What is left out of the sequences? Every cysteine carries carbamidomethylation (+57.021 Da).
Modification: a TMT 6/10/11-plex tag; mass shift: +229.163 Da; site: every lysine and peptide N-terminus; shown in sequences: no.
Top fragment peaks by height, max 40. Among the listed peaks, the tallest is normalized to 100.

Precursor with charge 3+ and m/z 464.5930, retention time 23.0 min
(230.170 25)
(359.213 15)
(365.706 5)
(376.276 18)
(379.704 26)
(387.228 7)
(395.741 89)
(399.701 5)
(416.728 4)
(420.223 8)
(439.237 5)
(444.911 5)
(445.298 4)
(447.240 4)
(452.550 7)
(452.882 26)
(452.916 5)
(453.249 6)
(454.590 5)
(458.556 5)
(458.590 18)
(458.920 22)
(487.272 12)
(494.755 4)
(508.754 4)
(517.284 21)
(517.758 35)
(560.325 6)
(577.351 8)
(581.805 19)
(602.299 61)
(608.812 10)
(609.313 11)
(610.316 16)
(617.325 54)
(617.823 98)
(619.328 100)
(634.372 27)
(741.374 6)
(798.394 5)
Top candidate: EQDRGNSK, confident
Monoisotopic mass: 1390.7570 Da | Error: +0.1 ppm | Cleavages seen: 6 of 7 | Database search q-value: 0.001 | From protein: Profilin (Pfn, Q8I2J4) | Residues: 149-156 | Organism: Plasmodium falciparum | Order not shown by the fragments: N6-S7
Fragment assignments: 376.276 is y1, 577.351 is y3, 634.372 is y4, 395.741 is y5^2, 453.249 is y6^2, 517.284 is y7^2, 359.213 is b1, 487.272 is b2, 602.299 is b3, 379.704 is b4^2, 508.754 is b7^2, 445.298 is y2-H2O, 560.325 is y3-NH3, 387.228 is y5-NH3^2, 741.374 is b4-NH3, 798.394 is b5-NH3, 399.701 is b5-NH3^2, 458.590 is parent-H2O^3, 458.920 is parent-NH3^3, 230.170 is whole tag

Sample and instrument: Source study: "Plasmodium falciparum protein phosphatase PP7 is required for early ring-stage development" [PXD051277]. In terms of species, the sample is from Plasmodium falciparum 3D7. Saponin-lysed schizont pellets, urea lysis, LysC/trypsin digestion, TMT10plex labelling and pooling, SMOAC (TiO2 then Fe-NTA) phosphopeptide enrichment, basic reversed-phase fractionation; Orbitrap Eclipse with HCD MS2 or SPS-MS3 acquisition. Sample conditions: strain: 3D7 DiCre PP7-HA:loxP; material: schizonts (saponin-lysed parasite pellet); medium: RPMI 1640 with Albumax II in human erythrocytes; extract: SMOAC phosphopeptide enrichment, basic reversed-phase fractionation; tmt channels: vehicle (DMSO) vs rapamycin-induced PP7 disruption, 5 each; fraction: fraction 4. The proteins underwent trypsin digestion. Spectra from Orbitrap Eclipse, fragmentation method CID.